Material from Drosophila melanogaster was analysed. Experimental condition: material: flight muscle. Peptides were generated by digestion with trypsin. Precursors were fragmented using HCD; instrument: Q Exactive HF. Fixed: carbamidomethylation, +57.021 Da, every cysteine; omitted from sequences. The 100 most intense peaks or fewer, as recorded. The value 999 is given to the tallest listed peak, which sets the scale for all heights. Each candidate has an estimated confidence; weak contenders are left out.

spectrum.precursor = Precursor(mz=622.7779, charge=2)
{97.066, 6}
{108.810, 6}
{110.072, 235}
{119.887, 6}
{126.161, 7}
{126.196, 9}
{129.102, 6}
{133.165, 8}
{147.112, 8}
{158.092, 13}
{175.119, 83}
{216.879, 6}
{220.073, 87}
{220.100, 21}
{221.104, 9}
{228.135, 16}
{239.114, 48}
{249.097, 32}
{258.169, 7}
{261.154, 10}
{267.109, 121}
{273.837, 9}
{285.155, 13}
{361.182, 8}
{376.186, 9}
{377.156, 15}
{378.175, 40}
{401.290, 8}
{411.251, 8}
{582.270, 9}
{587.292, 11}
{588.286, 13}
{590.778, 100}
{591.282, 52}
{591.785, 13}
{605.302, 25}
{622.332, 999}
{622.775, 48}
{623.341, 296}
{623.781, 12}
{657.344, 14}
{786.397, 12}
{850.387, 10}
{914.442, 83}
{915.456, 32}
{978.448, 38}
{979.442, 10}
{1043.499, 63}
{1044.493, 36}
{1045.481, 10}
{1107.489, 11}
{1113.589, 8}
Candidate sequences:
1. HEQEYM(ox)HVR	0.99
Modified residues: oxidation on M6; Explained intensity: 34%; Bond coverage: 5 of 8; Source protein: CHOp24, isoform A (CHOp24, Q9W4K0); Location: 153-161; Species: Drosophila melanogaster; Neutral mass: 1243.541 Da
Assignments:
110.072	Imm-H
158.092	y1-NH3
175.119	y1
239.114	a2
249.097	b2-H2O
267.109	b2
377.156	b3-H2O
411.251	y3
590.778	precursor-CH4SO^2
591.282	precursor-CH4SO^2+i
591.785	precursor-CH4SO^2+2i
622.775	precursor^2
657.344	y5-CH4SO
850.387	y6
978.448	y7
979.442	y7+i
1043.499	y8-CH4SO
1044.493	y8-CH4SO+i
1107.489	y8